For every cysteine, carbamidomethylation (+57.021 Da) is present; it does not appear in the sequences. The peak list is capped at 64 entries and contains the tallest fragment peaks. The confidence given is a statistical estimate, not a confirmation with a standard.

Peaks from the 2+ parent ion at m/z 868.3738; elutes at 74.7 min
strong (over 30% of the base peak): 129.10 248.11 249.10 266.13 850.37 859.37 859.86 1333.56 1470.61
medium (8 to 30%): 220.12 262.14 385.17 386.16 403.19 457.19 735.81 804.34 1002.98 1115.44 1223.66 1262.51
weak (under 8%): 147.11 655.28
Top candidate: QHHAFAEMEYTEDK (confidence 0.99)
Modified residues: none | Calculated monoisotopic mass: 1734.7308 Da | Precursor error: +1.3 ppm | Bonds covered: 8 of 13 | From protein: Probable malate:quinone oxidoreductase 1 (mqo1, Q88PU7) | Location: 137-150 | Organism: Pseudomonas putida | Measured neutral mass: 1734.733 Da | Order taken from the database: A6-E9, Y10-E12
What each peak is: {"y1-18": 129.10, "y1": 147.11, "b2-18": 248.11, "b2-17": 249.10, "y2": 262.14, "b2": 266.13, "b3-18": 385.17, "b3-17": 386.16, "b3": 403.19, "b4-17": 457.19, "y5": 655.28, "y12^2": 735.81, "y13^2": 804.34, "p-18^2": 859.37, "p-17^2": 859.86, "y9": 1115.44, "y10": 1262.51, "y11": 1333.56, "y12": 1470.61}

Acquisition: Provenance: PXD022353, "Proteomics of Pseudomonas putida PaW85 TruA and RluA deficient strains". The material is from Pseudomonas putida KT2440. Sample details: strain: PaW85 (KT2440 isogenic); material: whole cells; genotype: wild type; medium: M9 glucose + casamino acids; time: mid-log phase. The protein sample was treated with trypsin for digestion. The mass spectrometer used for acquisition was LTQ Orbitrap XL.